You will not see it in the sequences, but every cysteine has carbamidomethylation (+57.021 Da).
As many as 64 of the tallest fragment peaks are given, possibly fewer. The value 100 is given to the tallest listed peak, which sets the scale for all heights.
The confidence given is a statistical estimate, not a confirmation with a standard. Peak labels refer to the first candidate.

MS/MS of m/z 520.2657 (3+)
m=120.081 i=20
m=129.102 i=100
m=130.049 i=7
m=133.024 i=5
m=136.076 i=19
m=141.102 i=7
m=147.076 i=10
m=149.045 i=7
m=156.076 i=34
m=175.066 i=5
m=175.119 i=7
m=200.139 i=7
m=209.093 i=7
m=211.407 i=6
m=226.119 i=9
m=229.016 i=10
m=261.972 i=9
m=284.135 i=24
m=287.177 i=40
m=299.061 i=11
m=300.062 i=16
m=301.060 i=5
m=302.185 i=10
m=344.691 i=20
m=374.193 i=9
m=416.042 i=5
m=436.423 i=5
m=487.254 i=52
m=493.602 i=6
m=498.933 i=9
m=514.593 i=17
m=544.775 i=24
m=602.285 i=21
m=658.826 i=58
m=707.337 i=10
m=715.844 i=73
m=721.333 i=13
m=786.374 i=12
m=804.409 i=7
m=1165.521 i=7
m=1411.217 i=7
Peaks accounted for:
y1	175.12
y4 2+	287.18
y5 2+	344.69
y8 2+	487.25
y9 2+	544.78
y10 2+	602.29
y11 2+	658.83
y12 2+	715.84
y6-NH3	786.37
y12-NH3 2+	707.34
b2-NH3	226.12
precursor-NH3 3+	514.59
Possible identities: {"KNLDDGIDDERLR": "secure"}
Modifications: none | Intensity explained: 47% | Neutral mass: 1557.775 Da

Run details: Sample species: Homo sapiens. The sample: material: frontal cortex; clinical group: Alzheimer's disease. The digestion used Lys-N. Setup: Orbitrap Eclipse, HCD.